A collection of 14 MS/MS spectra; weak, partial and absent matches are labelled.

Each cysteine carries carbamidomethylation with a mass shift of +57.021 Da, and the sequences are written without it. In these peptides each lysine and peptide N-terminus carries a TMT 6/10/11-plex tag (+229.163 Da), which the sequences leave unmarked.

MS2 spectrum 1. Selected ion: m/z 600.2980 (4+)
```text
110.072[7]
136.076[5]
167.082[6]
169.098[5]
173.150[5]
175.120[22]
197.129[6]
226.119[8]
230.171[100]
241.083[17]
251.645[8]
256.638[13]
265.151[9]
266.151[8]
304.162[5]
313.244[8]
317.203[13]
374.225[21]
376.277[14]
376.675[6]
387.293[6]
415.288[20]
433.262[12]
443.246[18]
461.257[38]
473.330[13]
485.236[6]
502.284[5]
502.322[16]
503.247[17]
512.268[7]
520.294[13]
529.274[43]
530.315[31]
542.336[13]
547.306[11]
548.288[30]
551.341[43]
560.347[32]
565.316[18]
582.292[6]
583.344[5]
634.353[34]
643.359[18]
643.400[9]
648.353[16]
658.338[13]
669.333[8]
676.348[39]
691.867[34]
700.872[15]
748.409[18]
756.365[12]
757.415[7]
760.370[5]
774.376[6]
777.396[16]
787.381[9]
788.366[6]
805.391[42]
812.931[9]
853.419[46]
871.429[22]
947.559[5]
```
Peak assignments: 175.120 (y1 +R), 304.162 (y2 +E), 529.274 (y4 +PQ), 485.236 (y15^4), 317.203 (b1 +S), 374.225 (b2 +G), 461.257 (b3 +S), 548.288 (b4 +S), 676.348 (b5 +Q), 805.391 (b6 +E), 669.333 (y6-98), 756.365 (y7-98), 853.419 (y8-98), 634.353 (y10-98^2), 691.867 (y11-98^2), 748.409 (y12-98^2), 812.931 (y13-98^2), 443.246 (b3-18), 658.338 (b5-18), 787.381 (b6-18), 788.366 (b6-17), 433.262 (a3), 520.294 (a4), 648.353 (a5), 777.396 (a6), 226.119 (int PQ), 387.293 (int GK-28), 415.288 (int GK), 530.315 (int DGK), 643.400 (int LDGK), 230.171 (intact tag)
Best hit: SGSSQELDGKPSAS(+79.97)PQER
Reliability: 0.95
Alternatives: SGSSQELDGKPS(+79.97)ASPQER [0.05]
The peaks do not settle the modification site.
Modifications: phosphorylation on S14; Chemical formula: C90[13C]8H163N26[15N]2O39P

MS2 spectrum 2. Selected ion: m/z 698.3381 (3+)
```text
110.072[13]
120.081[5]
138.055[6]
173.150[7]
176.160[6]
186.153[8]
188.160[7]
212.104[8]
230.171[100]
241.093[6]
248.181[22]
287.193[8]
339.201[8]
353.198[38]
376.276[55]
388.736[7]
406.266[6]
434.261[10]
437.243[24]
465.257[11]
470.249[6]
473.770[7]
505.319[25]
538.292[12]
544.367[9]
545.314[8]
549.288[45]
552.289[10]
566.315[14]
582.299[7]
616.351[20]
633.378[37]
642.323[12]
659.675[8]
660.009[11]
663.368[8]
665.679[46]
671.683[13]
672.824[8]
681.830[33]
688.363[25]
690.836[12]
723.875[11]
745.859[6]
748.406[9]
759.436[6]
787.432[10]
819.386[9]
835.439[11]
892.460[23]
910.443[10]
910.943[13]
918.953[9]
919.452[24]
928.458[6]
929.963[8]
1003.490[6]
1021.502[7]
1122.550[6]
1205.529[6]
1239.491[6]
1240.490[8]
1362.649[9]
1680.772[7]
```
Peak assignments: 376.276 (y1 +K), 505.319 (y2 +E), 633.378 (y3 +Q), 748.406 (y4 +D), 835.439 (y5 +S), 892.460 (y6 +G), 1021.502 (y7 +E), 1122.550 (y8 +T), 287.193 (b1 +G), 434.261 (b2 +F), 549.288 (b3 +D), 353.198 (b4^2 +R), 616.351 (y3-17), 1003.490 (y7-18), 723.875 (y11-98^2), 688.363 (b4-17), 787.432 (b5-17), 437.243 (b6-98^2), 552.289 (b8-98^2), 1362.649 (b11-98), 681.830 (b11-98^2), 745.859 (b12-98^2), 406.266 (a2), 665.679 (precursor-98^3), 120.081 (F immonium), 230.171 (intact tag)
Best hit: GFDRVS(+79.97)TEGSDQEK
Reliability: 0.98
Modifications: phosphorylation on S6; Chemical formula: C79[13C]8H140N21[15N]2O34P

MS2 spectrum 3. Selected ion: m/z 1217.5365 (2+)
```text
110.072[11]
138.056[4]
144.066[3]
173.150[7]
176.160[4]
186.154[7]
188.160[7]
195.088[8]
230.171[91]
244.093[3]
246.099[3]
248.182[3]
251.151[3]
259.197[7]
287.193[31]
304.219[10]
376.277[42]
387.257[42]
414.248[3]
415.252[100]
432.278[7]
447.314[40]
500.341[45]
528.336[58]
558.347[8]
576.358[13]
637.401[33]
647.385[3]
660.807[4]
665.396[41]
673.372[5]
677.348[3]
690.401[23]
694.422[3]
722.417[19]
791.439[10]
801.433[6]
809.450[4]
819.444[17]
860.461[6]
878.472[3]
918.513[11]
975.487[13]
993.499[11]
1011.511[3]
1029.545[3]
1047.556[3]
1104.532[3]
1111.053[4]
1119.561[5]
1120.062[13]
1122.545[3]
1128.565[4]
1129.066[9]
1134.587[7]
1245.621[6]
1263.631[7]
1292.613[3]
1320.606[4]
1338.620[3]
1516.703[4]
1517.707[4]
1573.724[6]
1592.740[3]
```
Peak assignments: 376.277 (y1 +K), 447.314 (y2 +A), 576.358 (y3 +E), 690.401 (y4 +N), 819.444 (y5 +E), 918.513 (y6 +V), 1047.556 (y7 +E), 287.193 (b1 +G), 415.252 (b2 +Q), 528.336 (b3 +L), 665.396 (b4 +H), 722.417 (b5 +G), 809.450 (b6 +S), 558.347 (y3-18), 673.372 (y4-17), 801.433 (y5-18), 1029.545 (y7-18), 1245.621 (y9-98), 647.385 (b4-18), 791.439 (b6-18), 878.472 (b7-98), 993.499 (b8-98), 1122.545 (b9-98), 259.197 (a1), 387.257 (a2), 500.341 (a3), 637.401 (a4), 694.422 (a5), 195.088 (int HG), 244.093 (int EN), 251.151 (int LH), 110.072 (H immonium), 230.171 (intact tag)
Best hit: GQLHGSS(+79.97)DES(+79.97)EVENEAK
Reliability: 0.85
Alternatives: GQLHGS(+79.97)SDES(+79.97)EVENEAK [0.10]
The peaks do not settle the modification site.
Modifications: phosphorylation on S7 and phosphorylation on S10; Chemical formula: C88[13C]8H156N24[15N]2O43P2

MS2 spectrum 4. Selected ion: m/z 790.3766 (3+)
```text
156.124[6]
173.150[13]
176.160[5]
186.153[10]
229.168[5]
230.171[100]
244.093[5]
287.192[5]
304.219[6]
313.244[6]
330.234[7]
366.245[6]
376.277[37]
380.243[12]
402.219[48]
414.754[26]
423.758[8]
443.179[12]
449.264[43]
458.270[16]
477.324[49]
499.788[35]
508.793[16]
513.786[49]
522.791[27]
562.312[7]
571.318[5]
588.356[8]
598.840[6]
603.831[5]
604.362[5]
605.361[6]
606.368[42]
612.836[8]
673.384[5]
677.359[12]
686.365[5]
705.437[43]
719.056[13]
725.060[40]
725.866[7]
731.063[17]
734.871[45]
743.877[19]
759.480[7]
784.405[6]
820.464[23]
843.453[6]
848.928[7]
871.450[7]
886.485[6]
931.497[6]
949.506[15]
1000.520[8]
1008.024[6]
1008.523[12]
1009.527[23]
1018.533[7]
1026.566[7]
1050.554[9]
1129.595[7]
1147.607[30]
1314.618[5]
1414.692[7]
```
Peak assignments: 376.277 (y1 +K), 477.324 (y2 +T), 606.368 (y3 +E), 705.437 (y4 +V), 820.464 (y5 +D), 949.506 (y6 +E), 287.192 (b1 +G), 402.219 (b2 +D), 759.480 (b3 +K), 380.243 (b3^2), 588.356 (y3-18), 931.497 (y6-18), 1129.595 (y8-98), 414.754 (b4-98^2), 458.270 (b5-98^2), 522.791 (b6-98^2), 571.318 (b7-98^2), 230.171 (intact tag)
Best hit: GDKS(+79.97)SEPT(+79.97)EDVETK
Reliability: 0.45
Alternatives: GDKSS(+79.97)EPT(+79.97)EDVETK [0.40]; GDKS(+79.97)S(+79.97)EPTEDVETK [0.10]
The peaks do not settle the modification site.

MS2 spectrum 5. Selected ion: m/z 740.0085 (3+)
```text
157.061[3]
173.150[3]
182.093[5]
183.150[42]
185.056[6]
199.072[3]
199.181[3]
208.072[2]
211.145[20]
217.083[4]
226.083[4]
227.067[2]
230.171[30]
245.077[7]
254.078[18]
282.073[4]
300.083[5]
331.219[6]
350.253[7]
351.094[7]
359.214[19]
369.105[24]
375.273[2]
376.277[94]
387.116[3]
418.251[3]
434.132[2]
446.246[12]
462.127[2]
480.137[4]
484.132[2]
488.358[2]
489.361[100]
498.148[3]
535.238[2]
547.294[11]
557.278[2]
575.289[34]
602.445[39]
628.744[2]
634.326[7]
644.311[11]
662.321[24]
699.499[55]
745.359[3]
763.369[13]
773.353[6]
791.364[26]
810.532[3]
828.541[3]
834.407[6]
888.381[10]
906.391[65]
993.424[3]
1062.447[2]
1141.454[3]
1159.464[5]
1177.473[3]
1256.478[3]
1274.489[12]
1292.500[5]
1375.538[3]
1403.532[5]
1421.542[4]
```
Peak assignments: 376.277 (y1 +K), 489.361 (y2 +I), 602.445 (y3 +L), 699.499 (y4 +P), 350.253 (y4^2), 828.541 (y5 +E), 359.214 (b1 +E), 446.246 (b2 +S), 575.289 (b3 +E), 662.321 (b4 +S), 791.364 (b5 +E), 906.391 (b6 +D), 993.424 (b7 +S), 810.532 (y5-18), 557.278 (b3-18), 644.311 (b4-18), 773.353 (b5-18), 888.381 (b6-18), 1062.447 (b8-98), 1177.473 (b9-98), 1292.500 (b10-98), 1421.542 (b11-98), 331.219 (a1), 418.251 (a2), 547.294 (a3), 634.326 (a4), 763.369 (a5), 183.150 (int PL-28), 199.072 (int SE-18), 211.145 (int PL), 217.083 (int SE), 227.067 (int ED-18), 245.077 (int ED), 230.171 (intact tag)
Best hit: ESESEDSS(+79.97)DDEPLIK
Reliability: 0.95
Modifications: phosphorylation on S8; Chemical formula: C83[13C]8H147N18[15N]2O41P

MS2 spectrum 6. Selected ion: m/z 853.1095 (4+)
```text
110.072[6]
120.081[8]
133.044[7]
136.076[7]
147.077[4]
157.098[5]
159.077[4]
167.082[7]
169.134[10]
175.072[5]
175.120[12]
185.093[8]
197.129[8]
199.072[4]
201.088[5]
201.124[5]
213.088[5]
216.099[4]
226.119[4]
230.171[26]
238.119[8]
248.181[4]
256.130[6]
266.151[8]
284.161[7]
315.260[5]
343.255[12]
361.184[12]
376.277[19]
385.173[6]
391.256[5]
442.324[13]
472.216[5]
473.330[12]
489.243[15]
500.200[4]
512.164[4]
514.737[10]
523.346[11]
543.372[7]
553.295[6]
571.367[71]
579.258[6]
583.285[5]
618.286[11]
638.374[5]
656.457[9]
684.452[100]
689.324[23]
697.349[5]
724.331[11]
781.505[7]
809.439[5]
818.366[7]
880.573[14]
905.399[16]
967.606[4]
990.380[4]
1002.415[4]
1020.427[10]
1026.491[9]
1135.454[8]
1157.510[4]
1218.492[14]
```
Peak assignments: none made
Best hit: no peptide assigned

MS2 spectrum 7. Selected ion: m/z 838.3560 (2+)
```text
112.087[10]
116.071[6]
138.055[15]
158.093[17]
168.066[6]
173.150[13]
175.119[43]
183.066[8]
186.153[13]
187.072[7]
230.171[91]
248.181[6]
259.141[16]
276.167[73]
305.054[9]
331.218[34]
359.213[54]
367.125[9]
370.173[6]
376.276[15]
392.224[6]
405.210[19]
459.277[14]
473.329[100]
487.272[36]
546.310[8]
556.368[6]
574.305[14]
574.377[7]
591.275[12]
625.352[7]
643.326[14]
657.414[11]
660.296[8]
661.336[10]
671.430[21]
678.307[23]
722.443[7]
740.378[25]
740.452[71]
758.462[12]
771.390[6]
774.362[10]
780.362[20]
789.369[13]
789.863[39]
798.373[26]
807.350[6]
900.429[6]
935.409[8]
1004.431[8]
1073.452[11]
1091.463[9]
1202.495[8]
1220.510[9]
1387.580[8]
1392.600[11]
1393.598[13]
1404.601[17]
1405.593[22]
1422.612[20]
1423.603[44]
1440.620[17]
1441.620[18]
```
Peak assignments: 175.119 (y1 +R), 276.167 (y2 +T), 405.210 (y3 +E), 591.275 (y5 +GE), 678.307 (y6 +S), 807.350 (y7 +E), 935.409 (y8 +Q), 359.213 (b1 +E), 487.272 (b2 +Q), 574.305 (b3 +S), 158.093 (y1-17), 259.141 (y2-17), 660.296 (y6-18), 1004.431 (y9-98), 1091.463 (y10-98), 643.326 (b4-98), 771.390 (b5-98), 900.429 (b6-98), 331.218 (a1), 459.277 (a2), 546.310 (a3), 789.369 (precursor-98^2), 112.087 (R-17 immonium), 230.171 (intact tag)
Best hit: EQSS(+79.97)QESGEETR
Reliability: 0.95
Modifications: phosphorylation on S4; Chemical formula: C59[13C]4H104N18[15N]O32P

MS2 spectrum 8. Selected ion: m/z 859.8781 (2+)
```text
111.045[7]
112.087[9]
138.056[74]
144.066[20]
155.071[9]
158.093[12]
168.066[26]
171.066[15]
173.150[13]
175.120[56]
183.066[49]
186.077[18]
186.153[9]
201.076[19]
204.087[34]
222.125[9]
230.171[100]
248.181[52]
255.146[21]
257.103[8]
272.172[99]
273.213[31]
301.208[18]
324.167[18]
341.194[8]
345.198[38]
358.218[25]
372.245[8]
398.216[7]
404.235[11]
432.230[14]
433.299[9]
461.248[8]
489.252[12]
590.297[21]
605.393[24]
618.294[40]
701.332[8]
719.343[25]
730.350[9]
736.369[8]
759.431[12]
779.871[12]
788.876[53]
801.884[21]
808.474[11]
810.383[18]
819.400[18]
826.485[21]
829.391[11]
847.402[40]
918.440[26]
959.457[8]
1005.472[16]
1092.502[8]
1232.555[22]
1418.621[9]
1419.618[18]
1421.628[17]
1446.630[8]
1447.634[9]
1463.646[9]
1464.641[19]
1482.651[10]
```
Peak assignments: 175.120 (y1 +R), 272.172 (y2 +P), 345.198 (b1 +D), 432.230 (b2 +S), 489.252 (b3 +G), 618.294 (b4 +E), 719.343 (b5 +T), 847.402 (b6 +Q), 918.440 (b7 +A), 1005.472 (b8 +S), 1092.502 (b9 +S), 158.093 (y1-17), 255.146 (y2-17), 341.194 (y3-98), 701.332 (b5-18), 829.391 (b6-18), 404.235 (a2), 590.297 (a4), 819.400 (a6), 112.087 (R-17 immonium), 230.171 (intact tag)
Best hit: DSGETQASSSTS(+79.97)PR
Reliability: 0.95
Modifications: phosphorylation on S12; Chemical formula: C61[13C]4H109N19[15N]O32P

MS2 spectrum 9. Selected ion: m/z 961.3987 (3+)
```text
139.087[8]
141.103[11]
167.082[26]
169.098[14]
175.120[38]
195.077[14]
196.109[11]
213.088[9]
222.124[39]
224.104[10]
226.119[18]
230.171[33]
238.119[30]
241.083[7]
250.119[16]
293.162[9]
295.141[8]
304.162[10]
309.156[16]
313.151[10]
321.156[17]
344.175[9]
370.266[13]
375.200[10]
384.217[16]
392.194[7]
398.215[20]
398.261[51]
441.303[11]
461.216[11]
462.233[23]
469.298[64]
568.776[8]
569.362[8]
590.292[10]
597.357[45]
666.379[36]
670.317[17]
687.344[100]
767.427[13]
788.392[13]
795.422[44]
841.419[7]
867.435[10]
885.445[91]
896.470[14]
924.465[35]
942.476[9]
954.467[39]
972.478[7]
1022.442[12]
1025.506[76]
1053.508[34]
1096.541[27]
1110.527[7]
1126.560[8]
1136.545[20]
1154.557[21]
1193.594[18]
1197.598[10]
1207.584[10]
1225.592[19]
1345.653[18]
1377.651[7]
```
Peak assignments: 175.120 (y1 +R), 304.162 (y2 +E), 375.200 (y3 +A), 462.233 (y4 +S), 590.292 (y5 +Q), 687.344 (y6 +P), 344.175 (y6^2), 788.392 (y7 +T), 885.445 (y8 +P), 398.261 (b2 +PA), 469.298 (b3 +A), 597.357 (b4 +Q), 1022.442 (b7 +S(+79.97)EE), 670.317 (y6-17), 867.435 (y8-18), 954.467 (y9-98), 1025.506 (y10-98), 1096.541 (y11-98), 1193.594 (y12-98), 666.379 (b5-98), 795.422 (b6-98), 924.465 (b7-98), 1053.508 (b8-98), 1154.557 (b9-98), 1225.592 (b10-98), 370.266 (a2), 441.303 (a3), 569.362 (a4), 141.103 (int PA-28), 169.098 (int PA), 226.119 (int PQ), 295.141 (int PQS-18), 313.151 (int PQS), 230.171 (intact tag)
Best hit: PAAQS(+79.97)EEETATS(+79.97)PAAS(+79.97)PTPQSAER
Reliability: 0.90
Alternatives: PAAQS(+79.97)EEETAT(+79.97)SPAAS(+79.97)PTPQSAER [0.10]
The peaks do not settle the modification site.
Modifications: phosphorylation on S5, phosphorylation on S12 and phosphorylation on S16; Chemical formula: C106[13C]4H180N30[15N]O53P3

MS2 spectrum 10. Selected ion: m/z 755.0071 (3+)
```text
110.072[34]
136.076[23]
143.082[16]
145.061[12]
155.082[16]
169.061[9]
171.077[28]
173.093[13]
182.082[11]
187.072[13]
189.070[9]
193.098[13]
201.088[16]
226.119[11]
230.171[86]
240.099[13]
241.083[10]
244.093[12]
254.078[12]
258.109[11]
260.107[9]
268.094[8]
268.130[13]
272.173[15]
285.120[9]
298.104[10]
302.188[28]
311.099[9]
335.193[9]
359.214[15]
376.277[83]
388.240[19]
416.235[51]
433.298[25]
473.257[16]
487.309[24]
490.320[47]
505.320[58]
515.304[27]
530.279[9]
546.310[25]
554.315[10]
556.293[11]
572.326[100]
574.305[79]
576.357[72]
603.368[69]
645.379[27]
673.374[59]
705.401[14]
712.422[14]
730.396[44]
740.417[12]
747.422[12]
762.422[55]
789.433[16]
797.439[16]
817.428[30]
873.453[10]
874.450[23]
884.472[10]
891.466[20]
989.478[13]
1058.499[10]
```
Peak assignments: 376.277 (y1 +K), 505.320 (y2 +E), 576.357 (y3 +A), 705.401 (y4 +E), 762.422 (y5 +G), 891.466 (y6 +E), 359.214 (b1 +E), 416.235 (b2 +G), 473.257 (b3 +G), 574.305 (b4 +T), 673.374 (b5 +V), 730.396 (b6 +G), 817.428 (b7 +S), 874.450 (b8 +G), 989.478 (b9 +D), 487.309 (y2-18), 873.453 (y6-18), 556.293 (b4-18), 1058.499 (b10-98), 388.240 (a2), 546.310 (a4), 645.379 (a5), 789.433 (a7), 145.061 (int GS), 169.061 (int EG-18), 173.093 (int EA-28), 187.072 (int EG), 201.088 (int EA), 240.099 (int GEA-18), 258.109 (int GEA), 230.171 (intact tag)
Best hit: EGGTVGSGDS(+79.97)SEEGEAEK
Reliability: 0.55
Alternatives: EGGTVGSGDSS(+79.97)EEGEAEK [0.45]
The peaks do not settle the modification site.

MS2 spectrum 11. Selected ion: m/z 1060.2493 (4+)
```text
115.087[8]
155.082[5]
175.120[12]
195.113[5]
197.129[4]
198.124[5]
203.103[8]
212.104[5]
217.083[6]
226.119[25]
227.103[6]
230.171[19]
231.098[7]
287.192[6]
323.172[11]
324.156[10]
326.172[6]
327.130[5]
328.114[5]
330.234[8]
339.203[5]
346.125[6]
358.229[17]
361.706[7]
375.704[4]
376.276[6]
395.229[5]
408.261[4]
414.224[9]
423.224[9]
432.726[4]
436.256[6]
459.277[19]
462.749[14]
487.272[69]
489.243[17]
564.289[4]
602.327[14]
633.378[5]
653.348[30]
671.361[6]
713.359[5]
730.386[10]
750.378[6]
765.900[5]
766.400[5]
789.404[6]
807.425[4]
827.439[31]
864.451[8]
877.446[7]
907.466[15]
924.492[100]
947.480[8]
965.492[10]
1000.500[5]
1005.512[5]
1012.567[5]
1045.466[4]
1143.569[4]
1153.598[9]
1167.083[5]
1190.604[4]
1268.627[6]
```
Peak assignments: none made
Best hit: not identified

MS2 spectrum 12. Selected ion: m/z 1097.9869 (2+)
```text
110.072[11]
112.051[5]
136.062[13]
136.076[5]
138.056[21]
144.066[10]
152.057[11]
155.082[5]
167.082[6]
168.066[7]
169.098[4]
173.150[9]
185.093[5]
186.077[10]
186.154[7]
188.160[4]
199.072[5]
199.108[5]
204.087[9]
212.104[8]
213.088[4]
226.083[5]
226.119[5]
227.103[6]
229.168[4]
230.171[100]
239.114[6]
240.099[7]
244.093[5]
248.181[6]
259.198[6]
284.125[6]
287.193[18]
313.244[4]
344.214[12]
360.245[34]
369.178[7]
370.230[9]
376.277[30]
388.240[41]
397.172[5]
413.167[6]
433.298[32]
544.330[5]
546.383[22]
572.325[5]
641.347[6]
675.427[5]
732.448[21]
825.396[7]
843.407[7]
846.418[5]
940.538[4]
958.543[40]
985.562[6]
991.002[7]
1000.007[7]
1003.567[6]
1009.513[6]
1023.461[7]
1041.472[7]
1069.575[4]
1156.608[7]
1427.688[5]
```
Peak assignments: 376.277 (y1 +K), 433.298 (y2 +G), 546.383 (y3 +L), 675.427 (y4 +E), 732.448 (y5 +G), 958.543 (y7 +PE), 287.193 (b1 +G), 388.240 (b2 +T), 572.325 (b4 +PS), 940.538 (y7-18), 1069.575 (y8-18), 1156.608 (y9-98), 370.230 (b2-18), 641.347 (b5-98), 843.407 (b7-98), 259.198 (a1), 360.245 (a2), 544.330 (a4), 167.082 (int PS-18), 185.093 (int PS), 199.108 (int TP), 227.103 (int EP), 284.125 (int PEG), 413.167 (int EPEG), 230.171 (intact tag)
Best hit: GTPSS(+79.97)SDS(+79.97)EPEGELGK
Reliability: 0.65
Alternatives: GTPSSS(+79.97)DS(+79.97)EPEGELGK [0.30]
The peaks do not settle the modification site.

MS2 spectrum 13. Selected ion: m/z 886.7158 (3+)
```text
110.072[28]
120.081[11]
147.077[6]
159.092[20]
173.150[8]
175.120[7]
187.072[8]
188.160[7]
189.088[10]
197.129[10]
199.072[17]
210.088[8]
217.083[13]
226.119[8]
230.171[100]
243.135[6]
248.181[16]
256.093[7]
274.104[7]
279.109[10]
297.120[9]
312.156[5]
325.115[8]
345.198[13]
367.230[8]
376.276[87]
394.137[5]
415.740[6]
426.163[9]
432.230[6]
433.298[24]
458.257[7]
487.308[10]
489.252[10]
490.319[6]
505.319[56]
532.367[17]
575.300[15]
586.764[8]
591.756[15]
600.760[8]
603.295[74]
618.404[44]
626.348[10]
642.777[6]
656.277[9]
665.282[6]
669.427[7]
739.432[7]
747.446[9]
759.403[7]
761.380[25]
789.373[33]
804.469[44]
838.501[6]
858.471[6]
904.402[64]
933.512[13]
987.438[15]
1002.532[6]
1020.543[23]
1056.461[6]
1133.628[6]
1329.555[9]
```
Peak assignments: 376.276 (y1 +K), 505.319 (y2 +E), 618.404 (y3 +L), 747.446 (y4 +E), 804.469 (y5 +G), 933.512 (y6 +E), 1020.543 (y7 +S), 1133.628 (y8 +L), 345.198 (b1 +D), 432.230 (b2 +S), 489.252 (b3 +G), 603.295 (b4 +N), 789.373 (b5 +W), 904.402 (b6 +D), 487.308 (y2-18), 458.257 (y6-18^2), 1002.532 (y7-18), 987.438 (b7-18), 575.300 (a4), 761.380 (a5), 1329.555 (precursor^2), 187.072 (int EG), 189.088 (int DT-28), 199.072 (int DT-18), 217.083 (int DT), 243.135 (int EL), 256.093 (int SEG-18), 274.104 (int SEG), 159.092 (W immonium), 230.171 (intact tag)
Best hit: DSGNWDTS(+79.97)GS(+79.97)ELSEGELEK
Reliability: 0.45
Alternatives: DSGNWDT(+79.97)SGS(+79.97)ELSEGELEK [0.25]; DSGNWDT(+79.97)S(+79.97)GSELSEGELEK [0.25]
The peaks do not settle the modification site.

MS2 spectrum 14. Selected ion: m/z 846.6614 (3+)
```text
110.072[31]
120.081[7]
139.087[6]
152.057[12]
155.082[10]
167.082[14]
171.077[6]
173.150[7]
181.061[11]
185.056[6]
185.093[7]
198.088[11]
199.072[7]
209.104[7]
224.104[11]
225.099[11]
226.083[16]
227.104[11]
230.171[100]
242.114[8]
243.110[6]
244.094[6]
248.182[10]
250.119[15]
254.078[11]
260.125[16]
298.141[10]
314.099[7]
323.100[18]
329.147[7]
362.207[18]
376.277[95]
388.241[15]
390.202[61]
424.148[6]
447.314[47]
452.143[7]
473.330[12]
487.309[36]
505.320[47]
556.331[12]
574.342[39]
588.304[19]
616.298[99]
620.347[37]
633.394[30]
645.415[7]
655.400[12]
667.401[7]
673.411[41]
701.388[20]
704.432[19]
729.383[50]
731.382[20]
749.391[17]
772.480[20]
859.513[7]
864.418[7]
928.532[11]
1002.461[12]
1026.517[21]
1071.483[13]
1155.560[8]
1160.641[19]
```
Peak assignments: 376.277 (y1 +K), 505.320 (y2 +E), 620.347 (y3 +D), 749.391 (y4 +E), 864.418 (y5 +D), 390.202 (b1 +C), 616.298 (b3 +PE), 729.383 (b4 +I), 487.309 (y2-18), 731.382 (y4-18), 1026.517 (b7-98), 1155.560 (b8-98), 362.207 (a1), 588.304 (a3), 701.388 (a4), 227.104 (int PE), 230.171 (intact tag)
Best hit: CPEILS(+79.97)DES(+79.97)SS(+79.97)DEDEK
Reliability: 0.35
Alternatives: CPEILS(+79.97)DES(+79.97)S(+79.97)SDEDEK [0.30]; CPEILS(+79.97)DESS(+79.97)S(+79.97)DEDEK [0.30]
The peaks do not settle the modification site.

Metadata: Sample origin: Mus musculus. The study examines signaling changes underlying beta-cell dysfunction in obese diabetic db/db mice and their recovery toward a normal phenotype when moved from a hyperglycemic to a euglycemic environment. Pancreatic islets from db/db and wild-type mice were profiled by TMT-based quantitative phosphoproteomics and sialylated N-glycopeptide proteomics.